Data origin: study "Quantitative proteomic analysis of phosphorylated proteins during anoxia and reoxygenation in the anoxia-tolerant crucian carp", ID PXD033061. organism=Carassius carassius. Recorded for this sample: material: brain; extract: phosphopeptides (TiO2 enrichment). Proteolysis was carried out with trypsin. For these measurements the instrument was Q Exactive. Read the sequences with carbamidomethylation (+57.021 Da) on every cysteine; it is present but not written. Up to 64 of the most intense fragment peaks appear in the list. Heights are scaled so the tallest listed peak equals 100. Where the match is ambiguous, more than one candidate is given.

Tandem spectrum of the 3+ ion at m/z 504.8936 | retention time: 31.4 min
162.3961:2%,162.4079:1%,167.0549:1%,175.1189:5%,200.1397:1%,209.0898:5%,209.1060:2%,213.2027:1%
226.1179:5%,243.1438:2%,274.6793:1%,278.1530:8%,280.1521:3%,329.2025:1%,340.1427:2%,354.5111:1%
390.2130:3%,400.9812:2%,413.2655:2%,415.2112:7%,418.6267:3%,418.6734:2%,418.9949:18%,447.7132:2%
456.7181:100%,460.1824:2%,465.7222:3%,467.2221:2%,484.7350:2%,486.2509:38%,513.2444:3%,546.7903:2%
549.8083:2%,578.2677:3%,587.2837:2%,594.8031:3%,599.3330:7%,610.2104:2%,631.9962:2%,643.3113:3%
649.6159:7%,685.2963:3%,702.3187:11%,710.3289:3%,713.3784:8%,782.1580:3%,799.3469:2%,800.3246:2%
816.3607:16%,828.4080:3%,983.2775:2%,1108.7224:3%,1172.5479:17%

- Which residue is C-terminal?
  Lysine, written K.

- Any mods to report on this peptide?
  Yes (phosphorylation on S5).

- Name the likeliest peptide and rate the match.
  NKFGS[Phospho]ADNIAHMK
Posterior probability: 99%
Other contenders: nothing close

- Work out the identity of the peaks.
  m/z 226.1179: b2-NH3
m/z 243.1438: b2
m/z 278.1530: y2
m/z 340.1427: internal-AHM
m/z 390.2130: b3
m/z 415.2112: y3
m/z 484.7350: y9-H3PO4 2+
m/z 486.2509: y4
m/z 513.2444: y10-H3PO4 2+
m/z 587.2837: b6-H3PO4
m/z 599.3330: y5
m/z 702.3187: b7-H3PO4
m/z 713.3784: y6
m/z 816.3607: b8-H3PO4
m/z 828.4080: y7
m/z 1172.5479: y11-H3PO4

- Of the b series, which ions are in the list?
  b2 and b3.